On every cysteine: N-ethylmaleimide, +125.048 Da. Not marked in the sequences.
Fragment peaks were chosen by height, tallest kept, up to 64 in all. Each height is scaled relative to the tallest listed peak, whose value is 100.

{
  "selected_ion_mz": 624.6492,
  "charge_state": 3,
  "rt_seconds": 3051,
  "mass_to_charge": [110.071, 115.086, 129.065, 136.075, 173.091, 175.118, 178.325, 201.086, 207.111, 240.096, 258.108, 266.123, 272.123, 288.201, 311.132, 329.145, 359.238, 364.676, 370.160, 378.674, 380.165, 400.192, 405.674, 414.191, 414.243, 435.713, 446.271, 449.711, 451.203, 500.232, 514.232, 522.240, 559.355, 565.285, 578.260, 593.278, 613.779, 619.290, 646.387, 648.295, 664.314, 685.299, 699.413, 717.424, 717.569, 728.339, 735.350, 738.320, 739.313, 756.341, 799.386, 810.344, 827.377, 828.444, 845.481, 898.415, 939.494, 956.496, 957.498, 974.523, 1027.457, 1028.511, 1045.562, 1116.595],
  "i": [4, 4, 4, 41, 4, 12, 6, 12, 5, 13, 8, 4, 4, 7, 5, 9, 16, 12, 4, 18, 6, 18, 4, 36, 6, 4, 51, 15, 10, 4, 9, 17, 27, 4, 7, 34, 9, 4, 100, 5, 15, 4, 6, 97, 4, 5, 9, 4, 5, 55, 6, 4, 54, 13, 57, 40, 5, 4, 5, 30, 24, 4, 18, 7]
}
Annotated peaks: y6 646.387 | y7 717.424 | y8 845.481 | b8 756.341 | b9 827.377 | y4 446.271 | immonium Y 136.075 | b10 898.415 | b9²⁺ 414.191 | b7 593.278 | y9 974.523 | y5 559.355 | b11 1027.457 | y10 1045.562 | b8²⁺ 378.674 | b6 522.240 | y3 359.238 | b10²⁺ 449.711 | int EQ-H2O 240.096 | y1 175.118 | int AE 201.086 | b5 451.203 | b11²⁺ 514.232 | b13²⁺ 613.779 | int AEQ 329.145 | int EQ 258.108 | y11 1116.595 | y2 288.201 | b12²⁺ 578.260 | y8-H2O²⁺ 414.243 | y7-H2O 699.413 | a9 799.386 | b4 380.165 | int AEQ-H2O 311.132 | y9-NH3 957.498 | b8-NH3 739.313 | b14-H2O²⁺ 648.295 | int AAE 272.123 | b9-NH3 810.344 | a7 565.285 | immonium H 110.071 | int AE-CO 173.091 | b3 266.123 | b8-NH3²⁺ 370.160 | b2 129.065
Candidate sequences:
1. AGHNAAAYAAEQASLSALR | very high
Molecular formula: C79H126N26O27
Calculated monoisotopic mass: 1870.9286 Da
Error: -1.5 ppm
Matched intensity: 88%
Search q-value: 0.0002
Order not shown by the fragments: A1-G2

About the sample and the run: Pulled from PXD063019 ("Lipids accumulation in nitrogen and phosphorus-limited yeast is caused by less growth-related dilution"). The study covers Yarrowia lipolytica and Rhodotorula toruloides. Sample conditions: strain: IFO0880; material: cells; method: label-free data-dependent acquisition, Orbitrap Fusion Lumos. The sample was digested using trypsin. The experiment used HCD for fragmentation.